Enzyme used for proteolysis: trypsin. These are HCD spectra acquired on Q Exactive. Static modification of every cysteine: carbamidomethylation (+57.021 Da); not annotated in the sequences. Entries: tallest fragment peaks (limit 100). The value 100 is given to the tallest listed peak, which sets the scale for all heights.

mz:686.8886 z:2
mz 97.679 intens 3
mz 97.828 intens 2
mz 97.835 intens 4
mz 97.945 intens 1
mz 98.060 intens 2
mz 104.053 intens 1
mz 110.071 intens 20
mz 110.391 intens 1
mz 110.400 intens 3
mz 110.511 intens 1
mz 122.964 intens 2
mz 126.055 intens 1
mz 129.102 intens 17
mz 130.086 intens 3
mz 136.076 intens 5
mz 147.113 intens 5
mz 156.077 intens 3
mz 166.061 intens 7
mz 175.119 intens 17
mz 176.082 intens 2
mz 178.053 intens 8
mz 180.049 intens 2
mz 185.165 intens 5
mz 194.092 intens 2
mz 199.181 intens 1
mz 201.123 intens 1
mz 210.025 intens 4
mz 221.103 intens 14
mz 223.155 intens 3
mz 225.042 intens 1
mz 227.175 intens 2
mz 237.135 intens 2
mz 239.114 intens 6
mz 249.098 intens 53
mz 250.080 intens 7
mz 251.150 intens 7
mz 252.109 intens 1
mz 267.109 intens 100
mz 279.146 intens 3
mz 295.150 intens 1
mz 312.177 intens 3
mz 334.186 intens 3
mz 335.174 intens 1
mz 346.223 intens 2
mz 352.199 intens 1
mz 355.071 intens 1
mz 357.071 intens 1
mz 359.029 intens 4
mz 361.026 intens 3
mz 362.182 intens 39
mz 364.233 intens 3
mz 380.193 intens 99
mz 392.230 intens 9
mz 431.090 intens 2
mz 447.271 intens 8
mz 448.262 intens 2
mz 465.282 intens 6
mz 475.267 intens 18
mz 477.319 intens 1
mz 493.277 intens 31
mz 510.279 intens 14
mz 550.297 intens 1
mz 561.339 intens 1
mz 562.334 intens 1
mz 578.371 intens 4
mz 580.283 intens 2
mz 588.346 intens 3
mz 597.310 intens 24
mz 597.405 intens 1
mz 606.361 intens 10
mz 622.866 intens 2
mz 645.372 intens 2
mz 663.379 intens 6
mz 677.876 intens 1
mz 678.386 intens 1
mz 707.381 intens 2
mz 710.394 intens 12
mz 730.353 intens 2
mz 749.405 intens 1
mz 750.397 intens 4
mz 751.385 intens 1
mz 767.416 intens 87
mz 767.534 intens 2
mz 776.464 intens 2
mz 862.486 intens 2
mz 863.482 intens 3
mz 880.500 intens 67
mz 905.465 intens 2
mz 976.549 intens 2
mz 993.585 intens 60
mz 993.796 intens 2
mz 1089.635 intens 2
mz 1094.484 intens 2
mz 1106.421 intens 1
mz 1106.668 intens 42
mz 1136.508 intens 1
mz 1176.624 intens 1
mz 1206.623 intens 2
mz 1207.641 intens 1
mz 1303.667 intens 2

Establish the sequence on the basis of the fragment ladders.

The precursor ion (m/z 686.8886, charge 2+) has a neutral mass of 1371.763 Da.

y series, read from the C-terminus, starting from water plus a proton (19.018):
y1 175.119: +156.101 = R
y2 312.177: +137.058 = H
y4 510.279: +198.102 = a gap consistent with P + T
y5 597.310: +87.031 = S
y6 710.394: +113.084 = L/I
y7 767.416: +57.022 = G
y8 880.500: +113.084 = L/I
y9 993.585: +113.085 = L/I
y10 1106.668: +113.083 = L/I
Last y ion to MH+: 266.10 = a gap consistent with E + H

The b ions, taken from the N-terminus, build up from a proton (1.007):
b2 267.109: +266.102 = a gap consistent with E + H
b3 380.193: +113.084 = L/I
b4 493.277: +113.084 = L/I
b5 606.361: +113.084 = L/I
b6 663.379: +57.018 = G
b7 776.464: +113.085 = L/I

So far the sequence reads <266.102>LLLGLS<198.102>HR, with masses in place of the unread parts. L stands for leucine or isoleucine, which have the same mass.

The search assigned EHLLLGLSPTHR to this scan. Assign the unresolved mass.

266.102 = EH (calculated 266.102)
198.102 = PT (calculated 198.100)
The peptide's calculated mass is 1371.762 Da.

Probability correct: 99%
Peaks accounted for: 267.109 b2 | 380.193 b3 | 767.416 y7 | 880.500 y8 | 993.585 y9 | 249.098 b2-H2O | 1106.668 y10 | 362.182 b3-H2O | 493.277 b4 | 597.310 y5 | 110.071 imm(H) | 475.267 b4-H2O | 175.119 y1 | 510.279 y4 | 710.394 y6 | 606.361 b5 | 251.150 int. HL | 239.114 a2 | 465.282 a4 | 663.379 b6 | 312.177 y2 | 223.155 int. HL-CO | 364.233 int. HLL | 588.346 b5-H2O | 227.175 int. LL | 862.486 y8-H2O | 776.464 b7 | 976.549 y9-NH3 | 1089.635 y10-NH3 | 645.372 b6-H2O | 580.283 y5-NH3 | 199.181 int. LL-CO | 477.319 int. HLLL | 201.123 int. LS | 295.150 y2-NH3 | 749.405 y7-H2O | 352.199 a3